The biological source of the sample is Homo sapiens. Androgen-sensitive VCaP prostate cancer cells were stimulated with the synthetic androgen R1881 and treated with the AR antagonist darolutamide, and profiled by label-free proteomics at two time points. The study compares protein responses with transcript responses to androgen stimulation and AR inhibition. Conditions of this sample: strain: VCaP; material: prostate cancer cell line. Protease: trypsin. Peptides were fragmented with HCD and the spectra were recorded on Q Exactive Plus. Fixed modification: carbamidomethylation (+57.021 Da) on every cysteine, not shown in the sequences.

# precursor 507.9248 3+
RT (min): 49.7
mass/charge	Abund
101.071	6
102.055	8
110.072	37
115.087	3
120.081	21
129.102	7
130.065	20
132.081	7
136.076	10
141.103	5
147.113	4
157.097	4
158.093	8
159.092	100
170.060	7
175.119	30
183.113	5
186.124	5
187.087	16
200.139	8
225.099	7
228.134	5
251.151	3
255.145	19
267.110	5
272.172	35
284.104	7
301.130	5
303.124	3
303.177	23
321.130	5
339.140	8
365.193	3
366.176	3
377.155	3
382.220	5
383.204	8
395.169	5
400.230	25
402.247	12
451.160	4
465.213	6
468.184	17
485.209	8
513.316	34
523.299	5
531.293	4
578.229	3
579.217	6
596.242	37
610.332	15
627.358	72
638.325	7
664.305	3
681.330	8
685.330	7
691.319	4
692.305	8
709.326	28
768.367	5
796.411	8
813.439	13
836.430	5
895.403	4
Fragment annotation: y1 +R 175.12; y2 +P 272.17; y3 +Q 400.23; y4 +I 513.32; y5 +N 627.36; y6 +W 813.44; b3 +NSH 339.14; b4 +E 468.18; b5 +Q 596.24; b6 +L 709.33; b7 +W 895.40; y1-NH3 158.09; y2-NH3 255.15; y3-H2O 382.22; y3-NH3 383.20; y5-NH3 610.33; y6-NH3 796.41; b3-H2O 321.13; b4-NH3 451.16; b5-H2O 578.23; b5-NH3 579.22; b6-H2O 691.32; b6-NH3 692.31; a6 681.33; int. NI-CO 200.14; int. SH 225.10; int. NI 228.13; int. HE 267.11; int. WN 301.13; int. HEQ-H2O 377.16; int. HEQ 395.17; immonium Q 101.07; immonium E 102.06; immonium H 110.07; immonium W 159.09
Candidate: NSHEQLWNIQPR (0.99)
Mods: none | Intensity explained: 73% | Protein: Protein prune homolog 2 (PRUNE2, Q8WUY3) | Location: 1902-1913 | Taxon: Homo sapiens | Residues whose order the peaks leave open: N1-H3
Probably co-isolated: NVHM[Oxidation]NDNVLHSAFEVGAR (4+), giving y3 303.18; y4 402.25; y5 531.29; y8 836.43